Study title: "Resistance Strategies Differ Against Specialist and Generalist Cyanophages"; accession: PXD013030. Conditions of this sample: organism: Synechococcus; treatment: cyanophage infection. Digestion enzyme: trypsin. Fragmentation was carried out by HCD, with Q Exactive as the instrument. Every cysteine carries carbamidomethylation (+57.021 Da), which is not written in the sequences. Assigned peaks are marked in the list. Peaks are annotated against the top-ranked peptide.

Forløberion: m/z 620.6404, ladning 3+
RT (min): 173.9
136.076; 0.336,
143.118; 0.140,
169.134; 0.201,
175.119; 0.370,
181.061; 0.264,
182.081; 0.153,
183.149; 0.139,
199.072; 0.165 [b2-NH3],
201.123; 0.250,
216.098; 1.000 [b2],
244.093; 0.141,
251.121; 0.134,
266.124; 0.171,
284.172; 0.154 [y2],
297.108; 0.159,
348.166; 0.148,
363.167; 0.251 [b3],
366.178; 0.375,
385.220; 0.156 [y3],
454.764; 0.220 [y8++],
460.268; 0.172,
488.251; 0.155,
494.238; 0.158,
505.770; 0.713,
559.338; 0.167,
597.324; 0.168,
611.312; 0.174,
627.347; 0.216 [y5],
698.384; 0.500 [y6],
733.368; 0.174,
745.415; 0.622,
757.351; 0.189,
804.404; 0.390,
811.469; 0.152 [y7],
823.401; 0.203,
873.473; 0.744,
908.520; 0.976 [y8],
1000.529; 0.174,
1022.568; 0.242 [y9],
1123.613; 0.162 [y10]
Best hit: SQFMDQTNPLAELTHK
Reliability: secure, 99%
Next best: none
Calculated mass: 1858.8883 Da
Share of listed intensity explained: 37%
Cleavage: one end was not made by the enzyme
Residues whose order the peaks leave open: S1-Q2, M4-Q6, E12-L13, H15-K16